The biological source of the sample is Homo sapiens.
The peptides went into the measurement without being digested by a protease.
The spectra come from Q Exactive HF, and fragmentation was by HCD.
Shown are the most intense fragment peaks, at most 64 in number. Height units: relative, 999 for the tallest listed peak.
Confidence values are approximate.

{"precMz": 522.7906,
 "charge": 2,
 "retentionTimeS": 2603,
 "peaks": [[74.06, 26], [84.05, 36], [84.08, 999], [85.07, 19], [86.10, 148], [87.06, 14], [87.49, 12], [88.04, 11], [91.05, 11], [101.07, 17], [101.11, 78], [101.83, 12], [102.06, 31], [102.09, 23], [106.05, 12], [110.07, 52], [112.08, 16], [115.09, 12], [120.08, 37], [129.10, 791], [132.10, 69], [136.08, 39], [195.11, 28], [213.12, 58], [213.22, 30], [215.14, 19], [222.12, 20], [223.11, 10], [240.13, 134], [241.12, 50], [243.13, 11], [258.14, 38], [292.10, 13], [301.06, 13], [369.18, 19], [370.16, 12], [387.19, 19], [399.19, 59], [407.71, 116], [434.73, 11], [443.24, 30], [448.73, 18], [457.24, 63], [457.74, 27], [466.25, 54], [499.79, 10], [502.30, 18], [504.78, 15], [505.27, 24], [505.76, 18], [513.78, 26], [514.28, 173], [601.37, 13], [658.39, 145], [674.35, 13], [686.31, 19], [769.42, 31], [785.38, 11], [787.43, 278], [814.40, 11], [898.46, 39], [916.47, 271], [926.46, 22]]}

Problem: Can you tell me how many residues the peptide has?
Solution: A total of 9 residues.

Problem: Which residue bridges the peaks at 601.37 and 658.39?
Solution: The gap comes to 57.02. The residue that fits is glycine (G), residue mass 57.02.

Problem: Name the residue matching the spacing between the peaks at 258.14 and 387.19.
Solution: Subtraction gives 129.05, which matches the residue mass of glutamate (E) (129.04).

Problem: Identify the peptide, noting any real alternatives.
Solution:
* KEEGVRDVL (near certain)

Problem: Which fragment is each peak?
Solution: {"132.10": "y1", "502.30": "y4", "601.37": "y5", "658.39": "y6", "787.43": "y7", "916.47": "y8", "258.14": "b2", "387.19": "b3", "814.40": "b7", "407.71": "b7++", "457.24": "b8++", "769.42": "y7-H2O", "898.46": "y8-H2O", "240.13": "b2-H2O", "241.12": "b2-NH3", "369.18": "b3-H2O", "370.16": "b3-NH3", "399.19": "b7-NH3++", "448.73": "b8-NH3++", "101.11": "a1", "513.78": "p-H2O++", "514.28": "p-NH3++", "84.05": "imm(E-H2O)", "84.08": "imm(K-NH3)", "86.10": "imm(L/I)", "88.04": "imm(D)", "102.06": "imm(E)"}

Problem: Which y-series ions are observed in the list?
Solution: y1, y4, y5, y6, y7 and y8.